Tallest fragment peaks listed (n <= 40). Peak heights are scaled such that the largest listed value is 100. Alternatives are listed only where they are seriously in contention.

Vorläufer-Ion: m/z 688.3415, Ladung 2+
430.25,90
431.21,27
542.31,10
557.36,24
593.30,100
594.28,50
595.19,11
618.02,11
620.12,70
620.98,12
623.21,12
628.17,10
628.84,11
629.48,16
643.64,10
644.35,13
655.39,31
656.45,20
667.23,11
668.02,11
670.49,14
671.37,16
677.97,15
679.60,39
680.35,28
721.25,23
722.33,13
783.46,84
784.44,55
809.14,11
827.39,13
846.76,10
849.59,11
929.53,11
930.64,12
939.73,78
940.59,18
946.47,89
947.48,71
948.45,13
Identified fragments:
593.30 y5
430.25 y4
946.47 b8
783.46 b7
784.44 b7 isotope
594.28 y5 isotope
679.60 parent-H2O^2+
655.39 b6
431.21 y4 isotope
721.25 y6
722.33 y6 isotope
929.53 b8-NH3
542.31 b5
Sequence: LVDVDLQYPQDA
Certainty: highly likely
Other candidates: none in contention
Theoretical neutral mass: 1374.6667 Da
Error: +1.3 ppm
Cleavages seen: 4 of 11
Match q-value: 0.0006
Source protein: Inter-alpha-trypsin inhibitor heavy chain H1 (ITIH1, P19827)
Position in protein: 480-491
Protein's organism: Homo sapiens
Cleavage: one end was not made by the enzyme
Stretches of unproven order: L1-D5, P9-A12

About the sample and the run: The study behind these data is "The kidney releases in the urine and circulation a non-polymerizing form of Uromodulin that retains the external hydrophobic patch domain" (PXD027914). Sample: Homo sapiens. Recorded for this sample: method: Orbitrap Fusion Lumos, chymotrypsin digest, CID. Proteolysis was carried out with chymotrypsin. Tandem mass spectra were obtained by CID. The fragment scans are low resolution (about ±0.5 m/z).